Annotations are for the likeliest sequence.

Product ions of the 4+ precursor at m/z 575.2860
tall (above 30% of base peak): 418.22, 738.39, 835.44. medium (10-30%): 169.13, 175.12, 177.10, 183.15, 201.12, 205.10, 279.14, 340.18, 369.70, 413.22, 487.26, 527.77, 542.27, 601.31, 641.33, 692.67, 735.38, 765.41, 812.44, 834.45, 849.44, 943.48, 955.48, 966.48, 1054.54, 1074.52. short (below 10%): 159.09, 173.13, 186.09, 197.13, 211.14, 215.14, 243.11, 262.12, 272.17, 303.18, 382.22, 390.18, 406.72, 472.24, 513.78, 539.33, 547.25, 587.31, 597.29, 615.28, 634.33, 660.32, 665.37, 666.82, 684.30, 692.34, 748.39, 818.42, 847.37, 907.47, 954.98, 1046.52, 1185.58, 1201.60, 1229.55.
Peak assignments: 175.12 y1 +R; 413.22 y3 +HT; 542.27 y4 +E; 641.33 y5 +V; 738.39 y6 +P; 369.70 y6++; 835.44 y7 +P; 418.22 y7++; 966.48 y8 +M; 954.98 y16++; 205.10 b2 +FG; 262.12 b3 +G; 390.18 b4 +Q; 955.48 b9; 1054.54 b10 +V; 527.77 b10++; 1201.60 b11 +F; 601.31 b11++; 666.82 b12++ +M; 818.42 y7-NH3; 177.10 a2; 169.13 internal PV-CO; 186.09 internal GQ; 197.13 internal PV; 243.11 internal GGQ; 382.22 internal PQR; 665.37 internal PQRPSV
Putative peptide: FGGQPQRPSVFMMPPVEHTR 99%
Mods: none | Elemental formula: C102H156N30O27S2 | Monoisotopic mass: 2297.1198 Da | Bond coverage: 13 of 19 | From protein: Ig-like domain-containing protein (A0A671USN8) | Position in protein: 453-472 | Species: Sparus aurata | Residues whose order the peaks leave open: F1-G2, P5-S9, H18-T19

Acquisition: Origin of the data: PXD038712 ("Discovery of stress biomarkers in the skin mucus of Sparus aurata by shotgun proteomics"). Sampled organism(s): Sparus aurata. Sample conditions: material: skin mucus; treatment: hypoxia. Digestion enzyme: trypsin. Measurements were performed with Q Exactive as the instrument.